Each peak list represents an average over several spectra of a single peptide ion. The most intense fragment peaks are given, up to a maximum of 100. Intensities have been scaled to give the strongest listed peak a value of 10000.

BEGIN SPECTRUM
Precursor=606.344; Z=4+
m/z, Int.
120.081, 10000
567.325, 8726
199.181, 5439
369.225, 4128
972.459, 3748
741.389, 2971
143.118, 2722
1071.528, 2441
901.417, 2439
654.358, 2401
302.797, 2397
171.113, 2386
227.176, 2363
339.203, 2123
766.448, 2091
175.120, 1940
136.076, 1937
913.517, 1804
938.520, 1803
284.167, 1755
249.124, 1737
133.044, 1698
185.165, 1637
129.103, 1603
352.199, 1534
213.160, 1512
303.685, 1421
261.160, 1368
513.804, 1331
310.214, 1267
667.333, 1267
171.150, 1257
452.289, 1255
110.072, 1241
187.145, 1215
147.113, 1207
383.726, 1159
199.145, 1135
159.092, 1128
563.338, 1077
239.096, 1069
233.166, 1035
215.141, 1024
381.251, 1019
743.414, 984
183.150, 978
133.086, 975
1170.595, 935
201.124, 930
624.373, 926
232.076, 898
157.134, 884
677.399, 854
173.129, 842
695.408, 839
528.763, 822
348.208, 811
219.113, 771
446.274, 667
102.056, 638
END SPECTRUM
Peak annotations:
| m/z | ion |
|---|---|
| 120.081 | imm. F |
| 133.044 | imm. C(cam) |
| 143.118 | internal VA-CO |
| 171.113 | internal VA |
| 171.150 | internal VV-CO |
| 175.120 | y1 |
| 185.165 | internal LV-CO |
| 199.145 | internal VV |
| 199.181 | a2 |
| 213.160 | internal LV |
| 219.113 | internal AF |
| 227.176 | b2 |
| 232.076 | internal AC(cam) |
| 233.166 | internal FL-CO |
| 261.160 | internal FL |
| 284.167 | y5 2+ |
| 310.214 | internal PLV |
| 352.199 | y3-NH3 |
| 369.225 | y3 |
| 381.251 | internal PLVA |
| 452.289 | internal PLVAA |
| 567.325 | y5 |
| 654.358 | y6 |
| 741.389 | y7 |
| 901.417 | y8 |
| 972.459 | y9 |
| 1071.528 | y10 |
| 1170.595 | y11 |
Putative IDs:
* LLPLVAAATAAFLVVAC(cam)SSPTPPR (prob. 0.90)
Modifications: carbamidomethylation on C17
Theoretical neutral mass: 2421.3454 Da
Cleavages seen: 10 of 23
Protein: Outer membrane lipoprotein Blc (blc, P0A901)
Protein positions: 3-26
Organism: Escherichia coli

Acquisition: The sample was obtained from Escherichia coli. Fragmentation: HCD.